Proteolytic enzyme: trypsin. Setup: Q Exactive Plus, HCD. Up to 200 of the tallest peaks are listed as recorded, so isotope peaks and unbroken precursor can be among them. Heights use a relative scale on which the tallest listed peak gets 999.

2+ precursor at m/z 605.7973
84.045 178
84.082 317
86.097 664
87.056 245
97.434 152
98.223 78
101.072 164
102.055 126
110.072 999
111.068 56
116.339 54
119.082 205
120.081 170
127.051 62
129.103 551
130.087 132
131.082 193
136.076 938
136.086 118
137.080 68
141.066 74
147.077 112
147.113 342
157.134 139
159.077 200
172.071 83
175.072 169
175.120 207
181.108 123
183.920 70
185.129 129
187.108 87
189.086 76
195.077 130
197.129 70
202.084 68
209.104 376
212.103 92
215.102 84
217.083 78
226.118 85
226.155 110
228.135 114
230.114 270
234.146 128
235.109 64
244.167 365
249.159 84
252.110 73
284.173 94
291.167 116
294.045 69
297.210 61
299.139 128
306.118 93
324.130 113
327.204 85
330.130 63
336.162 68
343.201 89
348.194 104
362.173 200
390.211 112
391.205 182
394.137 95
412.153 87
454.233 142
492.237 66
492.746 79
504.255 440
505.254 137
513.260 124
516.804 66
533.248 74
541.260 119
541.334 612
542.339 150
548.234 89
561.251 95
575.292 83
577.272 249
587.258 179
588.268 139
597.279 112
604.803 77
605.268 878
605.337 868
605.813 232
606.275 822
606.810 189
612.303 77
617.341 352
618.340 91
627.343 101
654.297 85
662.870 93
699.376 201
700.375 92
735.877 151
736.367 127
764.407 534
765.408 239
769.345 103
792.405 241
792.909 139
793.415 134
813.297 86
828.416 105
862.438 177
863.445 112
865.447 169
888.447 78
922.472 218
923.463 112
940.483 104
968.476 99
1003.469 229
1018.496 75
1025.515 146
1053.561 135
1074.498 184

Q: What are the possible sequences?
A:
1) SSNGTFINSQR, 0.99

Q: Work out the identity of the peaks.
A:
- immonium Q-NH3, 84.045
- immonium L/I, 86.097
- immonium N, 87.056
- immonium Q, 101.072
- immonium F, 120.081
- a2, 147.077
- b2, 175.072
- y1, 175.120
- y3, 390.211
- y4, 504.255
- y4 iso1, 505.254
- p-NH3 2+, 597.279
- y5, 617.341
- y5 iso1, 618.340
- y6, 764.407
- y6 iso1, 765.408
- y7, 865.447
- y8, 922.472

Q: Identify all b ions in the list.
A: b2.

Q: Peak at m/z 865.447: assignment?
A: m/z 865.447 represents y7, namely the last 7 residues (TFINSQR), charge 1+.